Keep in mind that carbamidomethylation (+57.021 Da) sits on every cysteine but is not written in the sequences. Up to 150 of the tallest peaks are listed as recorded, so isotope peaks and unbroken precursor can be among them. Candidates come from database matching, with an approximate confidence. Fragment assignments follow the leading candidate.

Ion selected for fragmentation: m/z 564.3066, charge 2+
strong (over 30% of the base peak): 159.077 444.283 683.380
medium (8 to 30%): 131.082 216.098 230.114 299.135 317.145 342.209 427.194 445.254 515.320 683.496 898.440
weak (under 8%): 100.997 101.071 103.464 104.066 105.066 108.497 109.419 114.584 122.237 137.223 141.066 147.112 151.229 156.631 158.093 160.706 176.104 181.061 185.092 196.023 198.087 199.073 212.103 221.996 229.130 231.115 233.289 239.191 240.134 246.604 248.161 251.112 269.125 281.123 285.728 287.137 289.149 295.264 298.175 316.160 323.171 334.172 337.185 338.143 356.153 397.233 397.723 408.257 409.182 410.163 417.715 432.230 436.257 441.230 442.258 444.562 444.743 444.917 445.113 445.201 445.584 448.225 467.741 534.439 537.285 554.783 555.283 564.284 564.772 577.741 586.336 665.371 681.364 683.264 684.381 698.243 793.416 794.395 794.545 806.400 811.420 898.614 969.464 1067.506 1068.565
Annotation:
101.07,Q immonium
131.08,a2
141.07,b2-H2O
147.11,y1
159.08,b2
198.09,internal SQ-H2O
212.10,b3-H2O
216.10,internal SQ
230.11,b3
231.12,b3 isotope
240.13,internal PAA
248.16,y2
269.13,internal ASQ-H2O
287.14,internal ASQ
289.15,a4
298.18,internal PVT
299.14,b4-H2O
317.15,b4
337.19,internal PAAP
342.21,y7 2+
397.23,y8-H2O 2+
397.72,y8-NH3 2+
427.19,b5-H2O
436.26,internal PAAPV
444.28,y4
445.20,b5
515.32,y5
First choice: SAASQPAAPVTK, confident
Mods: none | Formula: C48H82N14O17 | Calculated mass: 1126.5982 Da | Bonds covered: 8 of 11 | Protein: Negative modulator of initiation of replication (seqA, P0AFY8) | Position in protein: 36-47 | Peptide ends: one end was not made by the enzyme | Residues the ladder does not order: S1-A2, P6-A7, P9-V10

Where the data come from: Sampled organism(s): Escherichia coli. For digestion, trypsin was used. Spectra were recorded on LTQ Orbitrap Elite using HCD fragmentation.